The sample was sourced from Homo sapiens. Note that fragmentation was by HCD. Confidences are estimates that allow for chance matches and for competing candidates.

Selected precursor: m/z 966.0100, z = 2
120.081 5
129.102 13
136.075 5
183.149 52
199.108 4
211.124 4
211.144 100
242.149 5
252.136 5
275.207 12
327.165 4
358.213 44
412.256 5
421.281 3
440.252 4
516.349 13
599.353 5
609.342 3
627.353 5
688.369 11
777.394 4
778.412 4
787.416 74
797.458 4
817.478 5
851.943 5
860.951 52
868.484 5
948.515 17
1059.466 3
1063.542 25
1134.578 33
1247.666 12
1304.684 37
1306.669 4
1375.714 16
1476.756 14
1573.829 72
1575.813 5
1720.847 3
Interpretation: PLFPTAGLADMTAELQKK
Estimated probability: 90%
Molecular formula: C87H143N21O26S
Matched intensity: 94%
Source protein: Signal-transducing adaptor protein 2 (STAP2, Q9UGK3)
Protein's organism: Homo sapiens
Precursor neutral mass: 1930.005 Da
Interpreted peaks: 120.081 [immonium F]; 129.102 [y1-H2O]; 183.149 [a2]; 199.108 [int(PT)]; 211.144 [b2]; 242.149 [int(LQ)]; 275.207 [y2]; 327.165 [int(PTAG)]; 358.213 [b3]; 440.252 [int(PTAGL)]; 516.349 [y4]; 599.353 [a6]; 609.342 [b6-H2O]; 627.353 [b6]; 688.369 [y13^2]; 778.412 [y15-H2O^2]; 787.416 [y15^2]; 797.458 [b8]; 817.478 [y7]; 851.943 [y16-H2O^2]; 860.951 [y16^2]; 868.484 [b9]; 948.515 [y8]; 1063.542 [y9]; 1134.578 [y10]; 1247.666 [y11]; 1304.684 [y12]; 1375.714 [y13]; 1476.756 [y14]; 1573.829 [y15]